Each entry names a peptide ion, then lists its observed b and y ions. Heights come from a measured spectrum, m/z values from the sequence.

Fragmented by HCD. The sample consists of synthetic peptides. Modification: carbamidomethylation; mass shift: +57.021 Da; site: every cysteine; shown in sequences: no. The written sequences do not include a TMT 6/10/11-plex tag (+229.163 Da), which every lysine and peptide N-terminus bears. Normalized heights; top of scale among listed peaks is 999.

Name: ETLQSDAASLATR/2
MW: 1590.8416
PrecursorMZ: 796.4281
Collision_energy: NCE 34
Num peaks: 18
175.119 699 y1
276.167 160 y2
347.204 90 y3
359.213 819 b1
460.260 420 b2
547.320 70 y5
573.345 370 b3
689.394 969 y7
701.403 210 b4
788.435 999 b5
804.421 110 y8
891.453 260 y9
903.462 450 b6
974.499 70 b7
1019.512 160 y10
1045.536 100 b8
1132.568 170 b9
1233.643 120 y12

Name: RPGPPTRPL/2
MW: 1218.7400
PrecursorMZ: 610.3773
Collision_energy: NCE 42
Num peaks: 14
229.155 330 y2
319.203 60 b4++
367.729 50 b5++
385.256 30 y3
386.271 509 b1
418.253 40 b6++
496.304 280 b7++
540.346 40 b3
544.830 40 b8++
583.356 30 y5
680.409 80 y6
737.430 50 y7
834.483 999 y8
835.499 460 b6

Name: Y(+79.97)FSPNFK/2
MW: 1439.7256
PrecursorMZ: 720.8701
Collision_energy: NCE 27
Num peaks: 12
367.724 30 y4++
376.276 999 y1
473.200 769 b1
523.344 250 y2
620.268 350 b2
637.387 90 y3
707.300 340 b3
734.440 629 y4
821.472 200 y5
918.396 110 b5
968.540 200 y6
1065.464 60 b6